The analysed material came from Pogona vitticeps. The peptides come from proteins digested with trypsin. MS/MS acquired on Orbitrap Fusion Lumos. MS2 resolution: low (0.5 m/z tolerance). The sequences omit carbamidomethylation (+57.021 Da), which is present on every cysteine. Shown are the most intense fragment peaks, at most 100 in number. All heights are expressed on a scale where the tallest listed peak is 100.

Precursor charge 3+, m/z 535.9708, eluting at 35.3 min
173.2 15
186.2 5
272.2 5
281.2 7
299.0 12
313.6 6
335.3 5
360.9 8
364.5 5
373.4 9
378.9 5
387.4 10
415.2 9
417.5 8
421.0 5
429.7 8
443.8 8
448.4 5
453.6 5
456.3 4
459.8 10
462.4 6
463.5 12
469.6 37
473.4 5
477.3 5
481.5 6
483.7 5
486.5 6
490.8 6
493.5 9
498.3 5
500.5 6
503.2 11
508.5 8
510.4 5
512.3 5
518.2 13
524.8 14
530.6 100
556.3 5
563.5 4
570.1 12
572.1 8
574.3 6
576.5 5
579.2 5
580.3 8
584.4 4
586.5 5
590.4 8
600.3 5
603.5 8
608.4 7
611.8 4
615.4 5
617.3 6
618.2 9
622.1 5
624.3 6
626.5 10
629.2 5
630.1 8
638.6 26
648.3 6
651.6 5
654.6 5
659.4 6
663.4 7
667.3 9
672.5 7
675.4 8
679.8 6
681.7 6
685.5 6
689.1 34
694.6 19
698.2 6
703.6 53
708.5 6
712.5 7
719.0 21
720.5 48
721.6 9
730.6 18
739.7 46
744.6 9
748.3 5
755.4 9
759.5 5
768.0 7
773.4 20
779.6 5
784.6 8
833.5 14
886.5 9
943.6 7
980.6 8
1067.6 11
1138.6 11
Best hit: KTTHASFIGKSISTK [99%]
PTMs: none
Monoisotopic mass: 1604.8886 Da
Mass error: +1.2 ppm
Bond coverage: 11 of 14
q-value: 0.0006
Order not fixed by the main ion series: K10-S11, S13-K15
Peak assignments: y3 (335.3); y4 (448.4); y6 (663.4); y7 (720.5); y7++ (360.9); y8 (833.5); y8++ (417.5); y9 (980.6); y10 (1067.6); y11 (1138.6); y11++ (570.1); y12++ (638.6); y13++ (689.1); y13+++ (459.8); y14++ (739.7); y14+++ (493.5); b7 (773.4); b7++ (387.4); b8 (886.5); b8++ (443.8); b9 (943.6); y5-NH3 (518.2); b7-H2O (755.4); b14++ or y14-H2O++ (730.6); y7 isotope (721.6)